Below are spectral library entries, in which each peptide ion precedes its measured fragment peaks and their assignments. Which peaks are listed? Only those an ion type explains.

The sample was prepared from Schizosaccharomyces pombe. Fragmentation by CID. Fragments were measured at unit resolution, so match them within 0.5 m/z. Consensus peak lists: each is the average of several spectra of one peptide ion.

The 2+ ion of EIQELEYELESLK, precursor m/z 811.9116
347.20	427 <y3>
458.40	149 <y4-H2O>
476.50	544 <y4>
595.30	155 <b5-H2O>
718.50	481 <y6>
724.40	439 <b6-H2O>
742.40	232 <b6>
881.50	762 <y7>
1010.60	1000 <y8>
1123.50	308 <y9>
1129.70	195 <b9-H2O>
1252.70	384 <y10>
1276.40	515 <b10>
1458.60	158 <b12-H2O>
1476.80	235 <b12>
Confidence: very strong

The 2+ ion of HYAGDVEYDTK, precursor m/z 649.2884
248.30	125 <y2>
273.20	98 <a2>
301.10	414 <b2>
354.30	153 <b3-H2O>
526.30	99 <y4>
544.30	125 <b5>
625.20	61 <b6-H2O>
754.30	161 <y6 or b7-H2O>
772.40	129 <b7>
926.50	277 <y8>
927.50	103 <y8 isotope>
997.30	1000 <y9>
998.40	385 <y9 isotope>
1050.30	303 <b9>
1051.40	183 <b9 isotope>
1151.70	86 <b10>
1160.30	425 <y10>
1161.30	125 <y10 isotope>
Confidence: very strong

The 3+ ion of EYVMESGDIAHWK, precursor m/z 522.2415
333.30	43 <y2>
374.20	189 <b3-H2O>
375.30	42 <b3-H2O isotope>
413.80	30 <y7 2+>
425.10	205 <y11 3+>
457.40	307 <y8 2+>
470.30	28 <y3>
541.20	58 <y4>
542.30	16 <y4 isotope>
587.40	1000 <y10 2+>
637.00	294 <y11 2+>
654.50	41 <y5>
Confidence: very strong

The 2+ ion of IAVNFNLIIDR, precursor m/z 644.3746
290.20	222 <y2>
403.30	572 <y3>
516.40	521 <y4>
545.30	156 <b5>
552.30	627 <y9 2+>
629.40	425 <y5>
635.70	738 <precursor-H2O 2+>
743.50	647 <y6>
755.50	260 <b7-NH3>
772.30	158 <b7>
868.50	273 <b8-NH3>
885.30	189 <b8>
890.50	630 <y7>
998.50	157 <b9>
1004.50	1000 <y8>
1005.60	188 <y8 isotope>
1103.60	490 <y9>
1104.70	139 <y9 isotope>
Confidence: very strong

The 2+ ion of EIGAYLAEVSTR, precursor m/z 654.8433
276.10	220 <y2>
353.20	283 <b4-H2O>
363.20	561 <y3>
462.30	550 <y4>
516.20	614 <b5-H2O>
591.20	771 <y5>
662.30	186 <y6>
700.40	296 <b7-H2O>
775.40	1000 <y7>
847.40	152 <b8>
938.40	846 <y8>
946.50	236 <b9>
1033.40	165 <b10>
1066.50	409 <y10>
Confidence: very strong